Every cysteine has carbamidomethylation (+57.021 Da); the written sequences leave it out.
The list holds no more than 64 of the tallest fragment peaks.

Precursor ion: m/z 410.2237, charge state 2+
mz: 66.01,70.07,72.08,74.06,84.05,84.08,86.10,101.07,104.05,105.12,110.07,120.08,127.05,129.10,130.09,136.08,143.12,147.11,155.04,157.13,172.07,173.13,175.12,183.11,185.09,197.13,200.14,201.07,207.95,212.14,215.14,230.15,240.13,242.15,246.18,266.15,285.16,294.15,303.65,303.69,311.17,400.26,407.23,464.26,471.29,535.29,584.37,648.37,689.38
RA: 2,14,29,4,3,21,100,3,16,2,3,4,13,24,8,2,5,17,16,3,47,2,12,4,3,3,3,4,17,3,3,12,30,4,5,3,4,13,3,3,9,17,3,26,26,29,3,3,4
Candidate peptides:
1) GNLAGLM(ox)K (0.50)
2) GNIAGLM(ox)K (0.50)
Neutral mass: 818.433 Da
Ions assigned under the best match:
86.10,L/I immonium
172.07,b2
535.29,y5
464.26,y4
471.29,y5-CH4SO
129.10,y1-H2O
84.08,K-NH3 immonium
147.11,y1
400.26,y4-CH4SO
155.04,b2-NH3
104.05,M immonium
294.15,y2
230.15,y2-CH4SO
130.09,y1-NH3
285.16,b3
242.15,int LAG
584.37,y6-CH4SO
648.37,y6
407.23,y3

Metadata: Species of origin: Burkholderia sp. H5.7(2011). The sample: strain: SRS-46; genome: SAMN08567954; material: cells; treatment: untreated (no uranium); dose: 0 µM uranium; time: 1 day; medium: 4 M medium with 0.04% yeast extract. The proteins had been digested by trypsin. The peptides were measured on Q Exactive.